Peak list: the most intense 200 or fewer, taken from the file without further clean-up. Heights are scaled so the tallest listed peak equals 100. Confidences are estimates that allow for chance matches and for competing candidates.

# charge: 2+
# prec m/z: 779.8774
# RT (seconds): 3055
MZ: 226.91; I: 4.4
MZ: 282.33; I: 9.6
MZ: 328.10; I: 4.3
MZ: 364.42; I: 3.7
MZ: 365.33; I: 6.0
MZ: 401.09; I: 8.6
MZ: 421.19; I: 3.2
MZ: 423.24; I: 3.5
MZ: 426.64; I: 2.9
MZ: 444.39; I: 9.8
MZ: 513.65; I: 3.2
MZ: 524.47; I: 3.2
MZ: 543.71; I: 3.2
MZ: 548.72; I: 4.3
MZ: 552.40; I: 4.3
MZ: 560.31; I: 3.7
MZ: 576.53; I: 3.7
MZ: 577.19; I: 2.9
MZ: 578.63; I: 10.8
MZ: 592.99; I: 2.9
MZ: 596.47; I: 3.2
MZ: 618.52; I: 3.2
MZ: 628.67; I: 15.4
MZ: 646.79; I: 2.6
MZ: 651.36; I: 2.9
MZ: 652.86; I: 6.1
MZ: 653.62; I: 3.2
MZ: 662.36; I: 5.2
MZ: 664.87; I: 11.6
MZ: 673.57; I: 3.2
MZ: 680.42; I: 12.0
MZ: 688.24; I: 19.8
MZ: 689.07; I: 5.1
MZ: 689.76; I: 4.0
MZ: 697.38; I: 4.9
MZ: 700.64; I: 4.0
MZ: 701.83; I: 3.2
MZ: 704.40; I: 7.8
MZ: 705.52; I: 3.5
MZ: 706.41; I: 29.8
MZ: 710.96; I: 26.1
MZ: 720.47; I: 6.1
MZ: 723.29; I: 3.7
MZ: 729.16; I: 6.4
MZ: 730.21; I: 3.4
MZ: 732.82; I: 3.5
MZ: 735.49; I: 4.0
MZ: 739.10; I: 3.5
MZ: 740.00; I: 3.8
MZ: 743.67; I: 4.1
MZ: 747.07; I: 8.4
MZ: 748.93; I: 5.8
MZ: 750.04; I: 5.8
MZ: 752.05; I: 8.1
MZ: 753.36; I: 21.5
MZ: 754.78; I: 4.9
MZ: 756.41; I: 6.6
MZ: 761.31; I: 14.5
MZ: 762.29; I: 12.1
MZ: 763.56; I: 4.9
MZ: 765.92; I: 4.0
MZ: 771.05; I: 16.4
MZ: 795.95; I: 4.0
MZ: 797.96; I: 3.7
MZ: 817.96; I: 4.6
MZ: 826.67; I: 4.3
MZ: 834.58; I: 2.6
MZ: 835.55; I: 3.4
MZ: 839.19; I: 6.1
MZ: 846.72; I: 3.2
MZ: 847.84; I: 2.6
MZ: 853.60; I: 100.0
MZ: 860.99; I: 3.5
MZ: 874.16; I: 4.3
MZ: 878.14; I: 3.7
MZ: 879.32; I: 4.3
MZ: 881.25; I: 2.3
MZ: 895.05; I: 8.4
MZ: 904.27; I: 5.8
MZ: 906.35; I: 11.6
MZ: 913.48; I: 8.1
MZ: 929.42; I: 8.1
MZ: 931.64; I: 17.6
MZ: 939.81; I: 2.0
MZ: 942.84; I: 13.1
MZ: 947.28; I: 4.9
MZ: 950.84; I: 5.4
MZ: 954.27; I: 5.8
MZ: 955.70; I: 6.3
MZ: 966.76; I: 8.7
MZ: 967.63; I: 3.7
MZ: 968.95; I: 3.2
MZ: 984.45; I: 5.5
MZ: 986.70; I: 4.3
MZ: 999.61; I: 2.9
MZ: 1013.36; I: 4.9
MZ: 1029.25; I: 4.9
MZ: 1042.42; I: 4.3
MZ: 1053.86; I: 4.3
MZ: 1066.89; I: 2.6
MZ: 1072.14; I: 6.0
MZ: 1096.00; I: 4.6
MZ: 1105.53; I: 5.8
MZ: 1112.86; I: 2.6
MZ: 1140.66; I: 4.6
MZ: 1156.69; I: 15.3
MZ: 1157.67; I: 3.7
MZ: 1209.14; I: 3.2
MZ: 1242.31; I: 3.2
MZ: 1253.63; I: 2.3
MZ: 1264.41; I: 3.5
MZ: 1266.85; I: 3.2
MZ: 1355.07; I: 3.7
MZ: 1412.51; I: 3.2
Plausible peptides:
1) TQSFEIPQPDSGPR	0.99
Molecular formula: C67H103N19O24
Monoisotopic mass: 1557.7423 Da
Mass error: -1.3 ppm
Share of listed intensity explained: 26%
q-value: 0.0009
Stretches of unproven order: T1-E5, P7-Q8, P9-R14
Peaks accounted for: 576.53 [b5-17]; 628.67 [y6]; 706.41 [b6]; 771.05 [parent-18^2]; 835.55 [y8-18]; 853.60 [y8]; 913.48 [b8-18]; 931.64 [b8]; 966.76 [y9]; 967.63 [y9+i]

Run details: Sample source (organism): Homo sapiens. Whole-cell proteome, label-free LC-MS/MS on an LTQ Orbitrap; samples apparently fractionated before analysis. The sample: strain: PC-3; material: cells; health: lung adenocarcinoma. The peptides come from proteins digested with trypsin. Acquired on LTQ Orbitrap with CID. Expect fragment mass errors of up to 0.5 m/z.